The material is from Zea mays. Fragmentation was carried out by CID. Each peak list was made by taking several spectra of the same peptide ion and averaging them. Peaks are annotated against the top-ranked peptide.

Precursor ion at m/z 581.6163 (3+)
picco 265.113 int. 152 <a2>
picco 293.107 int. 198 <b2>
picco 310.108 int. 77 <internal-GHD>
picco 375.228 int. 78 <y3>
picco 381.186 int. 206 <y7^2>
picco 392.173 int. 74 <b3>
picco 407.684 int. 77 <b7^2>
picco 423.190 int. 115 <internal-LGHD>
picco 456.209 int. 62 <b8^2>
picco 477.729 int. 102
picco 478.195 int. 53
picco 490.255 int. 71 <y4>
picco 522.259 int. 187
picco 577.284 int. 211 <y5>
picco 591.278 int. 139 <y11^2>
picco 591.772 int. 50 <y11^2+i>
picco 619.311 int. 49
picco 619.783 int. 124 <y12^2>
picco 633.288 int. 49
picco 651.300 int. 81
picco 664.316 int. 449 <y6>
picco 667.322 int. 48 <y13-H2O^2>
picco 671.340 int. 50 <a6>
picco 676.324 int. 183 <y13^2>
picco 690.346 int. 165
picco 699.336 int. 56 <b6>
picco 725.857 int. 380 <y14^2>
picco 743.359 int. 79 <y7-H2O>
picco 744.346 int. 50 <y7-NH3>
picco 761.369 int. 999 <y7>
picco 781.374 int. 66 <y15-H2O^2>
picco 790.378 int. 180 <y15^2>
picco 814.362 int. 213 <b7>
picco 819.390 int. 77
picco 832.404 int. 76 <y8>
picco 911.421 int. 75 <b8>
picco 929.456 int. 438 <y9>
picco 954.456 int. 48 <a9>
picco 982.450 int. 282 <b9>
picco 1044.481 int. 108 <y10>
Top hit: YEVLGHDPAPSSDTVR, 99%
Modified residues: none; Molecular formula: C75H115N21O27; Monoisotopic mass: 1741.8271 Da; Bonds covered: 13 of 15; Order not shown by the fragments: T14-R16